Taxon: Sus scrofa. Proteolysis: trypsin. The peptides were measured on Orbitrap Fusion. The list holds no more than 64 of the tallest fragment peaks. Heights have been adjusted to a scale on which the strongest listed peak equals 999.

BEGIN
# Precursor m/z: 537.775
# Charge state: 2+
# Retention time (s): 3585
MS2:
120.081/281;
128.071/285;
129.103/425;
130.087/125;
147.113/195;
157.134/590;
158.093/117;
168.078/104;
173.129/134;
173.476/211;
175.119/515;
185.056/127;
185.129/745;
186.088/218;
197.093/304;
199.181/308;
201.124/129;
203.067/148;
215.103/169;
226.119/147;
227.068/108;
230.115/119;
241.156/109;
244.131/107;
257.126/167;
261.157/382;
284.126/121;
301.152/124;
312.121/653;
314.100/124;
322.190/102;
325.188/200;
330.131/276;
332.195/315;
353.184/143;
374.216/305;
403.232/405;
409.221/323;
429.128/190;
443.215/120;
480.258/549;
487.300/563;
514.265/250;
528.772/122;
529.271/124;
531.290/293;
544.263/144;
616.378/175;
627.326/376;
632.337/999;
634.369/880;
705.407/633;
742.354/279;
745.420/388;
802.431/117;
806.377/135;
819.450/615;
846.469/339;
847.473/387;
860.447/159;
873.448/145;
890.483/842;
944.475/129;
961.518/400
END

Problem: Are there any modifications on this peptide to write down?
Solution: Yes. Reportable: formylation on the N-terminus.

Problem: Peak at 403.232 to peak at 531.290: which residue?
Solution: The gap equals 128.058 and corresponds to glutamine (Q), which has a residue mass of 128.059.

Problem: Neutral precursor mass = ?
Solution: In daltons, 1073.535, from (m/z − 1.00728) × 2.

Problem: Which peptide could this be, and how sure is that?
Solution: (fo)-VSDLTQAANK
Certainty: fairly confident, 85%
Alternative assignments: nothing close

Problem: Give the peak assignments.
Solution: 147.113: y1; 261.157: y2; 332.195: y3; 403.232: y4; 531.290: y5; 632.337: y6; 745.420: y7; 860.447: y8; 128.071: b1; 215.103: b2; 330.131: b3; 443.215: b4; 544.263: b5; 129.103: y1-H2O; 130.087: y1-NH3; 244.131: y2-NH3; 514.265: y5-NH3; 197.093: b2-H2O; 312.121: b3-H2O; 528.772: parent-H2O(2+); 257.126: AAN internal; 301.152: TQA internal; 529.271: parent-H2O(2+) 13C